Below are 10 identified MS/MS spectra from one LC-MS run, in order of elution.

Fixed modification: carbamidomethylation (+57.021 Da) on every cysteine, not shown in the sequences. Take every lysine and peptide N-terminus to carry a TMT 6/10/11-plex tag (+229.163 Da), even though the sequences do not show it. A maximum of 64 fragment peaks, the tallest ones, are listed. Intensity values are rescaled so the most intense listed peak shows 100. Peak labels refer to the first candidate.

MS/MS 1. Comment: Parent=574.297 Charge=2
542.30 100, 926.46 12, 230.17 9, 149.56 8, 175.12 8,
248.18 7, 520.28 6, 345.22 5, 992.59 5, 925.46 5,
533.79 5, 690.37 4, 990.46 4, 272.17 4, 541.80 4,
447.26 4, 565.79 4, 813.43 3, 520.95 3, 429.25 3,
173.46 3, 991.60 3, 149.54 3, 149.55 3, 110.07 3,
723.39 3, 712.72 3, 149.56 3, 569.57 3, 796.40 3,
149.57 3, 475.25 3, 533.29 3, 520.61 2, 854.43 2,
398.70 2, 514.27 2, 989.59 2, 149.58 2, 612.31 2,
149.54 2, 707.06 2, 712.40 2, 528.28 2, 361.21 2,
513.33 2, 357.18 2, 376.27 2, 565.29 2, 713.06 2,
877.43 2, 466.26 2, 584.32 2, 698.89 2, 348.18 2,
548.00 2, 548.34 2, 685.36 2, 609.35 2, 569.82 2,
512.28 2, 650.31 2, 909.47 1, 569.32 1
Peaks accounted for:
  175.12 y1
  361.21 b1
  475.25 b2
  612.31 b3
  357.18 b4(2+)
  609.35 y5-CH4SO
  723.39 y6-CH4SO
  348.18 b4-H2O(2+)
  796.40 b5-CH4SO
  447.26 a2
  584.32 a3
  542.30 parent-CH4SO(2+)
  565.29 parent-H2O(2+)
  565.79 parent-NH3(2+)
  110.07 imm H
  230.17 tag ion
Candidate: MNHTM[Oxidation]IR [fairly high]
From protein: Lactoylglutathione lyase (CTHT_0043200, G0SAR3)
Organism: Chaetomium thermophilum

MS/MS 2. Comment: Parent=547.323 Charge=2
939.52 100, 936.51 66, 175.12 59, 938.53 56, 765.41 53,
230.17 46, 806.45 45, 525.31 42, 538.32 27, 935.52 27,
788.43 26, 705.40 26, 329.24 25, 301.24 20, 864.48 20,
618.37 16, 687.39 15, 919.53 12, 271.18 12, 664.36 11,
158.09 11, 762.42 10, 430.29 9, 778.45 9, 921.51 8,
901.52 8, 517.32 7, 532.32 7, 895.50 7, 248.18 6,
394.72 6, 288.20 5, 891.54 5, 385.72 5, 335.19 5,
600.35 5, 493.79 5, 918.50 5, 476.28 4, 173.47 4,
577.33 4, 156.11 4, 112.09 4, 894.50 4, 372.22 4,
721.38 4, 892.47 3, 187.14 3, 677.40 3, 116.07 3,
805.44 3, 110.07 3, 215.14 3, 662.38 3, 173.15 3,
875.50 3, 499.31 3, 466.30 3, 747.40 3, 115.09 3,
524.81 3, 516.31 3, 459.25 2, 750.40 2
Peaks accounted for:
  175.12 y1
  288.20 y2
  476.28 y4
  577.33 y5
  664.36 y6
  765.41 y7
  329.24 b1
  430.29 b2
  517.32 b3
  618.37 b4
  705.40 b5
  806.45 b6
  919.53 b7
  158.09 y1-NH3
  271.18 y2-NH3
  372.22 y3-NH3
  459.25 y4-NH3
  747.40 y7-H2O
  499.31 b3-H2O
  600.35 b4-H2O
  687.39 b5-H2O
  788.43 b6-H2O
  901.52 b7-H2O
  301.24 a1
  677.40 a5
  778.45 a6
  538.32 parent-H2O(2+)
  187.14 internal-TL-CO
  215.14 internal-TL
  112.09 imm R-NH3
  230.17 tag ion
Candidate: VTSTSTLR [high]
From protein: ARF GTPase activator-like protein (CTHT_0038820, G0S3T9)
Organism: Chaetomium thermophilum

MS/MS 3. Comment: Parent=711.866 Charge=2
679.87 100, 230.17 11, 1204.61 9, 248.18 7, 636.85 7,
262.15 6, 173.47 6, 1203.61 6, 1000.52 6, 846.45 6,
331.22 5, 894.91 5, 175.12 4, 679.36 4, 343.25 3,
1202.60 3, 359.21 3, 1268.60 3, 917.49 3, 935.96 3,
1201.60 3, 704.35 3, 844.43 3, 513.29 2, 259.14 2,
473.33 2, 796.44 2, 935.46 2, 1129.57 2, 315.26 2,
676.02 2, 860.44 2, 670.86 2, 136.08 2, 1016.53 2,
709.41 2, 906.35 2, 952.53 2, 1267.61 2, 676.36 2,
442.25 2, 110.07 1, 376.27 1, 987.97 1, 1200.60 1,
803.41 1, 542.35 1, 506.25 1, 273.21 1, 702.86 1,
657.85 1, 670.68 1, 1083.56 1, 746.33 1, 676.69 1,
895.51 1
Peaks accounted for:
  175.12 y1
  846.45 y8
  917.49 y9
  359.21 b1
  506.25 b2
  860.44 b6
  1016.53 b8
  259.14 y2-NH3
  1000.52 y10-CH4SO
  442.25 b2-CH4SO
  513.29 b3-CH4SO
  709.41 b5-CH4SO
  796.44 b6-CH4SO
  895.51 b7-CH4SO
  952.53 b8-CH4SO
  1083.56 b9-CH4SO
  331.22 a1
  679.87 parent-CH4SO(2+)
  702.86 parent-H2O(2+)
  230.17 tag ion
Candidate: EM[Oxidation]APVSVGMTR [fairly high]
From protein: Beta-mannosidase B (CTHT_0073870, G0SHY9)
Organism: Chaetomium thermophilum

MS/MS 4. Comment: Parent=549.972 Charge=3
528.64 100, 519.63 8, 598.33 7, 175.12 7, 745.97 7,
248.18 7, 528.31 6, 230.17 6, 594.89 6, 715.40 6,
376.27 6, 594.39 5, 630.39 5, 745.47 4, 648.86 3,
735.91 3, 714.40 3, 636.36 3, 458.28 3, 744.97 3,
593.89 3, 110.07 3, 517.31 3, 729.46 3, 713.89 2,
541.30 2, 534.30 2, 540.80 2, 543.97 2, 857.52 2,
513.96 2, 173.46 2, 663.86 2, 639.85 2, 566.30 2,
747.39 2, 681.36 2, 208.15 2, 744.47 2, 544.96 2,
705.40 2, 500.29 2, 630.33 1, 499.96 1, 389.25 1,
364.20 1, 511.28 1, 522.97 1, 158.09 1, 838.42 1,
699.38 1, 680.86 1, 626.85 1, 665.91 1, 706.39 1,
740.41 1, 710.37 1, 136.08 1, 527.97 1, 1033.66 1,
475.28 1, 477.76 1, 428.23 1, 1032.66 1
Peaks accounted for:
  175.12 y1
  389.25 y3
  517.31 y4
  630.39 y5
  729.46 y6
  857.52 y7
  636.36 y10(2+)
  566.30 b7(2+)
  630.33 b8(2+)
  680.86 b9(2+)
  158.09 y1-NH3
  500.29 y4-NH3
  528.64 parent-CH4SO(3+)
  543.97 parent-H2O(3+)
  230.17 tag ion
  681.36 b9(2+) 13C
Candidate: M[Oxidation]REEQVLQTLR [fairly high]
From protein: Metallo-beta-lactamase domain-containing protein (CTHT_0048770, G0SB38)
Organism: Chaetomium thermophilum

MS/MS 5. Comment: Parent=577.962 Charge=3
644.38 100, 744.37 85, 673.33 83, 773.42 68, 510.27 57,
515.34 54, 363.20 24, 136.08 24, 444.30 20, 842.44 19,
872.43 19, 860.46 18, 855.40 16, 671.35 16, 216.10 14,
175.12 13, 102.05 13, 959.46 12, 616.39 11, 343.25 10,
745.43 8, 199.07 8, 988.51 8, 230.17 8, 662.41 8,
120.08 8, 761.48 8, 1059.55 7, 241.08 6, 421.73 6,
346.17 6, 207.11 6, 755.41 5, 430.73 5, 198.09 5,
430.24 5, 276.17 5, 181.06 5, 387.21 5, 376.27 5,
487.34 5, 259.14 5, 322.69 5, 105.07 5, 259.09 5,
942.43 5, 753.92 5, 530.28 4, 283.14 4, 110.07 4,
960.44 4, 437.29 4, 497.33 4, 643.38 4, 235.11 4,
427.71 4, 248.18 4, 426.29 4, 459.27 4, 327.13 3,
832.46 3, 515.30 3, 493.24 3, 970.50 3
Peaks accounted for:
  175.12 y1
  276.17 y2
  363.20 y3
  510.27 y4
  673.33 y5
  744.37 y6
  872.43 y7
  959.46 y8
  343.25 b1
  444.30 b2
  515.34 b3
  644.38 b4
  773.42 b5
  860.46 b6
  988.51 b7
  1059.55 b8
  259.14 y2-NH3
  346.17 y3-NH3
  493.24 y4-NH3
  855.40 y7-NH3
  427.71 y7-H2O(2+)
  942.43 y8-NH3
  426.29 b2-H2O
  497.33 b3-H2O
  755.41 b5-H2O
  842.44 b6-H2O
  970.50 b7-H2O
  487.34 a3
  616.39 a4
  745.43 a5
  832.46 a6
  198.09 internal-SQ-H2O
  207.11 internal-AY-CO
  216.10 internal-SQ
  235.11 internal-AY
  241.08 internal-EE-H2O
  259.09 internal-EE
  102.05 imm E
  120.08 imm F
  136.08 imm Y
  230.17 tag ion
Candidate: LTAEESQAYFSTR [high]
From protein: pyridoxal 5'-phosphate synthase (CTHT_0032540, G0S578)
Organism: Chaetomium thermophilum

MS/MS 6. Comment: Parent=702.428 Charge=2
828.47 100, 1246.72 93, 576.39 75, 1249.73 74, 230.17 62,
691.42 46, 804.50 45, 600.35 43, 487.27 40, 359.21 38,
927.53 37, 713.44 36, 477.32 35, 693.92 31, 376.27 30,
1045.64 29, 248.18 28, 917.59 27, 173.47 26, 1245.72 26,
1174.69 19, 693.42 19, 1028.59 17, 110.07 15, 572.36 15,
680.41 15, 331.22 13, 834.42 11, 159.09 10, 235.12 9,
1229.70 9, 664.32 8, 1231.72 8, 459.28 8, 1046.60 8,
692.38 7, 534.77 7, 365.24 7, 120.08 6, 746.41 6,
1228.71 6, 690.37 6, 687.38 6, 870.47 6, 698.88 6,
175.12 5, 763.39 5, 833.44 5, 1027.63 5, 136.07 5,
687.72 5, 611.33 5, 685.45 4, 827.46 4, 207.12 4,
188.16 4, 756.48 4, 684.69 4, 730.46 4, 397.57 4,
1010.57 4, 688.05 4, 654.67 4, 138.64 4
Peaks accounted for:
  376.27 y1
  477.32 y2
  576.39 y3
  691.42 y4
  804.50 y5
  917.59 y6
  1045.64 y7
  359.21 b1
  487.27 b2
  600.35 b3
  713.44 b4
  828.47 b5
  927.53 b6
  1028.59 b7
  1027.63 y7-H2O
  1010.57 b7-H2O
  331.22 a1
  459.28 a2
  572.36 a3
  685.45 a4
  693.42 parent-H2O(2+)
  693.92 parent-NH3(2+)
  230.17 tag ion
Candidate: EQLLDVTK [high]
From protein: Presequence protease, mitochondrial (CTHT_0066280, G0SGG8)
Organism: Chaetomium thermophilum

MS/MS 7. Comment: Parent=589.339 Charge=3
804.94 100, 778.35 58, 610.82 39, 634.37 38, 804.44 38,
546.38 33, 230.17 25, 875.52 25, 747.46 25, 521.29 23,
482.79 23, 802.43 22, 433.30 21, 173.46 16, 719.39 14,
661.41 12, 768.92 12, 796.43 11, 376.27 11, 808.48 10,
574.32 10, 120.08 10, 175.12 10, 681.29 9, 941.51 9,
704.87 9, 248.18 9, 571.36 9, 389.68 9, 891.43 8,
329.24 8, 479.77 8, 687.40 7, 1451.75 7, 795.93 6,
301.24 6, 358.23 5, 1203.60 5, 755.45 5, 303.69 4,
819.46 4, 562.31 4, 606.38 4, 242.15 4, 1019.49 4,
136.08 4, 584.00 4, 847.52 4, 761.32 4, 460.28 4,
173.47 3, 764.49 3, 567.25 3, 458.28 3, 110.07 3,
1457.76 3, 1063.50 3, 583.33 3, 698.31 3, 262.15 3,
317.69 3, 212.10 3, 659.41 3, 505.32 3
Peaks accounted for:
  376.27 y1
  433.30 y2
  546.38 y3
  661.41 y4
  808.48 y5
  482.79 y6(2+)
  719.39 y10(2+)
  329.24 b1
  460.28 b2
  574.32 b3
  687.40 b4
  802.43 b5
  479.77 b6(2+)
  610.82 b8(2+)
  941.51 b6-NH3
  1203.60 b8-NH3
  301.24 a1
  659.41 a4
  583.33 parent-H2O(3+)
  120.08 imm F
  230.17 tag ion
Candidate: VMNLDRFDLGK [high]
From protein: Catalase-peroxidase (katG, G0SFS6)
Organism: Chaetomium thermophilum
Likely co-fragmented peptide: QYILQLPNNYDR, charge 3, m/z 589.32; its peaks: y1 175.12, b2 521.29, y4 567.25, b3 634.37, y5 681.29, b4 747.46, y6 778.35, b5 875.52, y7 891.43, y8 1019.49

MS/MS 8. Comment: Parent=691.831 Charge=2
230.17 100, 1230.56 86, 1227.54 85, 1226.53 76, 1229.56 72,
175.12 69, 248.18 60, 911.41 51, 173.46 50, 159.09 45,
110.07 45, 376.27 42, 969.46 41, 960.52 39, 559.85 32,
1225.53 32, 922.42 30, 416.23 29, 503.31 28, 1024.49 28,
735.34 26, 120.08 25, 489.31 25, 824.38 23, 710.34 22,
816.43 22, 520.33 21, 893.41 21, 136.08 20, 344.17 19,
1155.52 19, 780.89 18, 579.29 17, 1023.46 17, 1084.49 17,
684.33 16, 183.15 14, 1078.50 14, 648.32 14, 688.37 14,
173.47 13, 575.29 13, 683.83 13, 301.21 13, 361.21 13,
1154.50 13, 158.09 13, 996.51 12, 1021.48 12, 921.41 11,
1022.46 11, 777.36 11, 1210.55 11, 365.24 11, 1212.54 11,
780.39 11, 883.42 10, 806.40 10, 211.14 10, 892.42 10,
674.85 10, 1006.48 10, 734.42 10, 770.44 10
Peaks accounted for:
  175.12 y1
  648.32 y5
  777.36 y6
  1022.46 y8
  361.21 b1
  735.34 b4
  921.41 b5
  158.09 y1-NH3
  159.09 imm W
  230.17 tag ion
Candidate: MMNEWVGMR [fairly high]
From protein: N-acetyltransferase-like protein (CTHT_0064840, G0SG30)
Organism: Chaetomium thermophilum

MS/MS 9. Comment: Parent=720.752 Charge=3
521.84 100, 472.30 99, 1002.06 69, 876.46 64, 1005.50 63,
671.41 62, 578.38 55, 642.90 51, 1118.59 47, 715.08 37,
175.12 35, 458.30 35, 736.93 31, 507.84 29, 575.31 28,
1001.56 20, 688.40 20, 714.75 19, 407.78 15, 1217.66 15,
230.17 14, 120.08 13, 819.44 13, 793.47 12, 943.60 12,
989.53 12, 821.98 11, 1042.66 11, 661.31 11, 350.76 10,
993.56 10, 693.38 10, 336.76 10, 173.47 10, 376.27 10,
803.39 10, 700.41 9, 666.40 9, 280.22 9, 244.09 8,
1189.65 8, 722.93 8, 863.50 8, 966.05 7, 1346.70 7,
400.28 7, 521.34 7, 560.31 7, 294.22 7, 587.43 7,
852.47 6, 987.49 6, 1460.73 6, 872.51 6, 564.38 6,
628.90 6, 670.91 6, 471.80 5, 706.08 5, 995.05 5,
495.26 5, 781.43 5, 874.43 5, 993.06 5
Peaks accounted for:
  175.12 y1
  575.31 y5
  688.40 y6
  819.44 y7
  876.46 y8
  1005.50 y9
  1118.59 y10
  1217.66 y11
  1346.70 y12
  1460.73 y13
  587.43 b1
  294.22 b1(2+)
  350.76 b2(2+)
  407.78 b3(2+)
  943.60 b4
  472.30 b4(2+)
  1042.66 b5
  521.84 b5(2+)
  578.38 b6(2+)
  642.90 b7(2+)
  671.41 b8(2+)
  736.93 b9(2+)
  793.47 b10(2+)
  821.98 b11(2+)
  872.51 b12(2+)
  993.56 b14(2+)
  987.49 y9-H2O
  863.50 b12-H2O(2+)
  714.75 parent-H2O(3+)
  715.08 parent-NH3(3+)
  244.09 internal-NE
  230.17 tag ion
Candidate: KINEVIEGMIGTLER [high]
From protein: DASH complex subunit DUO1 (DUO1, G0SAN7)
Organism: Chaetomium thermophilum

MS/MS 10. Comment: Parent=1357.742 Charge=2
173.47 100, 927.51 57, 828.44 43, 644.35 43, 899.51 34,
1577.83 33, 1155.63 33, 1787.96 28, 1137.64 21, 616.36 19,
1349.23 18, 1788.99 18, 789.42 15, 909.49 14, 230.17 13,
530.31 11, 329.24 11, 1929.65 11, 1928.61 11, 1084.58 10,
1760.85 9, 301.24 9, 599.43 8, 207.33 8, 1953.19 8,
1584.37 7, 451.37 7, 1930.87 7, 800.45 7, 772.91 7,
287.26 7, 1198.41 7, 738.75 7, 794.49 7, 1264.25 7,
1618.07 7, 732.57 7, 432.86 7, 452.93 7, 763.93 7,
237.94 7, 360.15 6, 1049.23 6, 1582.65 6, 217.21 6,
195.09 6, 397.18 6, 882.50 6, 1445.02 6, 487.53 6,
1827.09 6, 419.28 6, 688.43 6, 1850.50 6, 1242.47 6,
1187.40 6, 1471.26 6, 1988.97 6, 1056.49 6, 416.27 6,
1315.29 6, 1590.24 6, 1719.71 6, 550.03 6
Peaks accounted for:
  1084.58 y10
  1155.63 y11
  1577.83 y15
  789.42 y15(2+)
  1787.96 y17
  329.24 b1
  416.27 b2
  530.31 b3
  644.35 b4
  828.44 b6
  927.51 b7
  1137.64 b9
  909.49 b7-H2O
  301.24 a1
  616.36 a4
  800.45 a6
  899.51 a7
  1349.23 parent-NH3(2+)
  230.17 tag ion
Candidate: VSNNPSVPLPPLDAWLSALAGPNR [fairly high]
From protein: Fatty acid synthase subunit beta (CTHT_0037750, G0S867)
Organism: Chaetomium thermophilum

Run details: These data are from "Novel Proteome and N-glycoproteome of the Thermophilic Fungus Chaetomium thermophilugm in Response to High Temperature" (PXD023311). Sample: Thermochaetoides thermophila. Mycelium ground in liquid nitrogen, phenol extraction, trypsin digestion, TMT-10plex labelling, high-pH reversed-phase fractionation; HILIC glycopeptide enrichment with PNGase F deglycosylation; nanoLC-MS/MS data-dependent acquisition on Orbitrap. Conditions of this sample: strain: CGMCC 3.17990; material: mycelium; medium: CCM medium; time: 3 days growth; temperature: 30, 50 and 55 °C mixed in one TMT set; fraction: 17. The peptides result from digestion with trypsin. Tandem mass spectra were obtained on Q Exactive Plus by means of HCD fragmentation.